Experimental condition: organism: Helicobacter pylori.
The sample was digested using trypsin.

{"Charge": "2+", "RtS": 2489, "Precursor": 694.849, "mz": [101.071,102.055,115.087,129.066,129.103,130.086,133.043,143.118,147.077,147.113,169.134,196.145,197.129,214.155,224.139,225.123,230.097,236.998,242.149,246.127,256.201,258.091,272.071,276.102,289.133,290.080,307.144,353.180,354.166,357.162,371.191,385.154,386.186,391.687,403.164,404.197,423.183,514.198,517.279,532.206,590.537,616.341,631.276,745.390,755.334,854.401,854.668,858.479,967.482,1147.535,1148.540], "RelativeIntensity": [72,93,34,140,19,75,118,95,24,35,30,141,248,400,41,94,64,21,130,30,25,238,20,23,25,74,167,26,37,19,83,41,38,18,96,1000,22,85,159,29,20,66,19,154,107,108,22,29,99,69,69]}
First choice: QIEC[+57.0215]IEVLPC[+57.0215]K, probability 0.99
Chemical formula: C59H101N15O19S2; Calculated mass: 1387.6840 Da; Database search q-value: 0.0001; Organism: Helicobacter pylori; Observed mass: 1387.683 Da; Residues the ladder does not order: Q1-I2
Ions assigned: 147.113 y1 | 307.144 y2 | 404.197 y3 | 517.279 y4 | 616.341 y5 | 745.390 y6 | 858.479 y7 | 1147.535 y9 | 242.149 b2 | 371.191 b3 | 129.103 y1-H2O | 130.086 y1-NH3 | 289.133 y2-H2O | 386.186 y3-H2O | 224.139 b2-H2O | 225.123 b2-NH3 | 353.180 b3-H2O | 354.166 b3-NH3 | 514.198 b4-NH3 | 755.334 b6-H2O | 854.401 b7-H2O | 967.482 b8-H2O | 101.071 a1 | 214.155 a2 | 230.097 int(PC[+57.0215]-CO) | 258.091 int(PC[+57.0215]) | 272.071 int(EC[+57.0215]-H2O) | 290.080 int(EC[+57.0215]) | 385.154 int(IEC[+57.0215]-H2O) | 403.164 int(IEC[+57.0215]) | 532.206 int(EC[+57.0215]IE) | 102.055 immonium E | 133.043 immonium C(cam) | 1148.540 y9+i